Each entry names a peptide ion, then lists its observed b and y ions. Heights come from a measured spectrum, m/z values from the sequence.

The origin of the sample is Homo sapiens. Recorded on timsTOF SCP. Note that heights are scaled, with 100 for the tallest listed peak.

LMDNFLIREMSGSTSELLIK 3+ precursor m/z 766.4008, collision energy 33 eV
1076.045: 18 [b19++]
1034.573: 40 [y10+]
1027.035: 20 [y18++]
1019.503: 30 [b18++]
969.522: 98 [y17++]
947.541: 29 [y9+]
890.519: 48 [y8+]
838.966: 87 [y15++]
803.487: 19 [y7+]
782.424: 91 [y14++]
725.882: 73 [y13++]
702.440: 44 [y6+]
632.315: 72 [b10++]
621.270: 35 [b5+]
615.408: 86 [y5+]
566.795: 71 [b9++]
474.202: 100 [b4+]
402.247: 46 [y7++]
360.159: 49 [b3+]
245.132: 45 [b2+]

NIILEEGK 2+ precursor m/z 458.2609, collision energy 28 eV
801.472: 10 [y7+]
688.388: 72 [y6+]
575.304: 71 [y5+]
462.219: 100 [y4+]
341.218: 22 [b3+]
333.177: 18 [y3+]
228.134: 18 [b2+]
204.134: 21 [y2+]

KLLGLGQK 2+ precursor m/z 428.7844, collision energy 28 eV
728.466: 28 [y7+]
710.456: 15 [b7+]
615.382: 88 [y6+]
582.397: 15 [b6+]
525.376: 13 [b5+]
502.298: 100 [y5+]
445.277: 11 [y4+]
412.292: 15 [b4+]
355.270: 24 [b3+]
332.193: 35 [y3+]
275.171: 15 [y2+]

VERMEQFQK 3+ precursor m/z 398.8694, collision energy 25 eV
920.429: 37 [b7+]
810.381: 17 [y6+]
773.361: 13 [b6+]
679.341: 38 [y5+]
645.302: 24 [b5+]
550.298: 13 [y4+]
548.266: 100 [y8++]
516.260: 34 [b4+]
483.745: 44 [y7++]
422.240: 17 [y3+]
387.184: 35 [b6++]
385.219: 26 [b3+]
323.155: 37 [b5++]
275.171: 35 [y2+]

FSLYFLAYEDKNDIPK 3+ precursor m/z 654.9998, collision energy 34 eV
1192.584: 62 [y10+]
1121.547: 7 [y9+]
958.484: 51 [y8+]
908.462: 53 [y15++]
864.946: 68 [y14++]
829.441: 28 [y7+]
808.404: 56 [y13++]
726.872: 54 [y12++]
714.414: 27 [y6+]
658.324: 51 [b5+]
653.338: 57 [y11++]
596.796: 100 [y10++]
586.320: 38 [y5+]
561.277: 84 [y9++]
511.255: 48 [b4+]
472.277: 55 [y4+]
357.250: 63 [y3+]
348.192: 64 [b3+]
244.166: 46 [y2+]
235.108: 27 [b2+]

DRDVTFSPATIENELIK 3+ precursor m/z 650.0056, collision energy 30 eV
1214.663: 24 [y11+]
1127.631: 16 [y10+]
1090.516: 21 [b10+]
1030.578: 37 [y9+]
989.469: 25 [b9+]
959.541: 44 [y8+]
918.432: 27 [b8+]
858.493: 57 [y7+]
821.379: 100 [b7+]
788.368: 49 [b14++]
745.409: 58 [y6+]
734.347: 82 [b6+]
666.825: 63 [b12++]
616.366: 45 [y5+]
607.835: 43 [y11++]
587.278: 60 [b5+]
564.319: 78 [y10++]
545.762: 39 [b10++]
502.324: 27 [y4+]
495.238: 55 [b9++]
486.231: 39 [b4+]
480.274: 40 [y8++]
459.719: 37 [b8++]
429.750: 55 [y7++]
411.193: 58 [b7++]
387.162: 32 [b3+]
373.281: 46 [y3+]
260.197: 28 [y2+]

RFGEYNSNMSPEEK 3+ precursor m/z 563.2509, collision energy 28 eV
1035.441: 49 [y9+]
968.422: 40 [b8+]
921.398: 96 [y8+]
854.379: 34 [b7+]
834.366: 60 [y7+]
767.347: 43 [b6+]
720.323: 36 [y6+]
653.304: 45 [b5+]
642.277: 57 [b11++]
589.283: 66 [y5+]
550.235: 54 [b9++]
502.251: 40 [y4+]
490.241: 99 [b4+]
461.203: 26 [y8++]
427.693: 100 [b7++]
405.198: 41 [y3+]
384.177: 44 [b6++]
361.198: 49 [b3+]
360.665: 68 [y6++]
304.177: 71 [b2+]
276.155: 64 [y2+]

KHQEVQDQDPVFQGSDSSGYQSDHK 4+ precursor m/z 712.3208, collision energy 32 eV
1395.577: 21 [y13+]
1304.623: 31 [b11+]
1267.519: 28 [y12+]
1123.465: 60 [y10+]
1108.502: 17 [b9+]
993.475: 42 [b8+]
963.435: 16 [b17++]
927.400: 22 [y17++]
921.406: 28 [y8+]
919.919: 40 [b16++]
869.887: 60 [y16++]
865.416: 13 [b7+]
834.374: 37 [y7+]
821.361: 39 [y15++]
818.889: 43 [b14++]
777.353: 34 [y6+]
771.826: 42 [y14++]
750.389: 40 [b6+]
726.349: 73 [b12++]
698.292: 61 [y13++]
652.815: 53 [b11++]
634.263: 68 [y12++]
622.331: 50 [b5+]
614.289: 21 [y5+]
603.281: 53 [b10++]
554.755: 100 [b9++]
523.262: 5 [b4+]
504.723: 12 [y9++]
497.241: 28 [b8++]
486.231: 65 [y4+]
433.212: 52 [b7++]
417.691: 52 [y7++]
394.220: 42 [b3+]
284.172: 40 [y2+]
266.161: 41 [b2+]

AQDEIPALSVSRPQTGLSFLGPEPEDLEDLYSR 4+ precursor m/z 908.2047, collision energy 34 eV
1519.691: 22 [y13+]
1267.664: 35 [b12+]
1236.574: 42 [y10+]
1139.521: 38 [y9+]
1111.563: 45 [b11+]
1084.571: 47 [b21++]
1056.060: 50 [b20++]
999.518: 36 [b19++]
990.483: 66 [y17++]
933.941: 42 [y16++]
925.984: 64 [b18++]
925.463: 33 [b9+]
882.468: 63 [b17++]
838.430: 41 [b8+]
816.891: 38 [y14++]
782.368: 35 [y6+]
760.349: 72 [y13++]
731.838: 100 [y12++]
725.346: 21 [b7+]
654.309: 31 [b6+]
653.325: 24 [y5+]
618.791: 71 [y10++]
570.264: 21 [y9++]
557.257: 48 [b5+]
538.298: 21 [y4+]
444.173: 60 [b4+]
425.214: 19 [y3+]
315.130: 37 [b3+]